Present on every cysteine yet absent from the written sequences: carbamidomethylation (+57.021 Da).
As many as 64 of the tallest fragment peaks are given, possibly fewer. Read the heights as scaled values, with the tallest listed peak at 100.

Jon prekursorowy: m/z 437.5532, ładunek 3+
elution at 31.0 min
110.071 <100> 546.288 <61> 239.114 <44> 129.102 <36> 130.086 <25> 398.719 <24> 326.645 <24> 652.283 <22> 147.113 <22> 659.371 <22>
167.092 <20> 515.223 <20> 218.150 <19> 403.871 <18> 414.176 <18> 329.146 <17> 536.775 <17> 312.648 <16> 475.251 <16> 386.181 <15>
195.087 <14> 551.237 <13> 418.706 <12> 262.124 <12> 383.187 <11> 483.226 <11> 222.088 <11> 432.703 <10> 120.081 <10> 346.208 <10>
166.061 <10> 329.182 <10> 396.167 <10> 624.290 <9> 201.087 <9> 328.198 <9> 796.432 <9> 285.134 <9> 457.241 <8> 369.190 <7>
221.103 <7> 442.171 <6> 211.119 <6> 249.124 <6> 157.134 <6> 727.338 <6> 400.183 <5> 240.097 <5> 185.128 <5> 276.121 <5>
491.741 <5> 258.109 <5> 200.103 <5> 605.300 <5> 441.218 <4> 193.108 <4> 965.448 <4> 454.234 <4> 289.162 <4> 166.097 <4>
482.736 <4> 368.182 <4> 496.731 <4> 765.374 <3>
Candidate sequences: {"THFEHLAEQAK": "confident, 99%"}
Molecular formula: C58H87N17O18; Monoisotopic mass: 1309.6415 Da; Intensity explained: 82%; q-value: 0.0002; Measured neutral mass: 1309.638 Da; Specificity: one end was not made by the enzyme; Order not shown by the fragments: none
Ions assigned: immonium H (110.071); immonium F (120.081); y1-H2O+ (129.102); y1-NH3+ (130.086); y1+ (147.113); internal-LA-CO (157.134); internal-LA (185.128); internal-QA (200.103); internal-AE (201.087); a2+ (211.119); y2+ (218.150); b2-H2O+ (221.103); b2+ (239.114); internal-EQ-H2O (240.097); internal-EQ (258.109); internal-HF (285.134); b5++ (326.645); y3-H2O+ (328.198); internal-AEQ (329.146); y3-NH3+ (329.182); y3+ (346.208); b6++ (383.187); b3+ (386.181); internal-HFE-H2O (396.167); y7++ (398.719); internal-AEQA (400.183); y10+++ (403.871); internal-HFE (414.176); b7++ (418.706); y8-H2O++ (454.234); y4-H2O+ (457.241); y4+ (475.251); b8++ (483.226); b4+ (515.223); y9++ (536.775); y5+ (546.288); internal-HFEH (551.237); y10++ (605.300); a5+ (624.290); b5+ (652.283); y6+ (659.371); b6+ (765.374); y7+ (796.432); b8+ (965.448)

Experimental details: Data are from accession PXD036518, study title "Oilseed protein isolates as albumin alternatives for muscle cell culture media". Experimental condition: organism: Glycine max; material: soybean protein isolate; extract: alkaline extraction, acid precipitation, soluble at pH 7.2, ultrafiltration 3 kDa. The protease here was trypsin. Spectra were recorded on Orbitrap Exploris 480 using HCD fragmentation.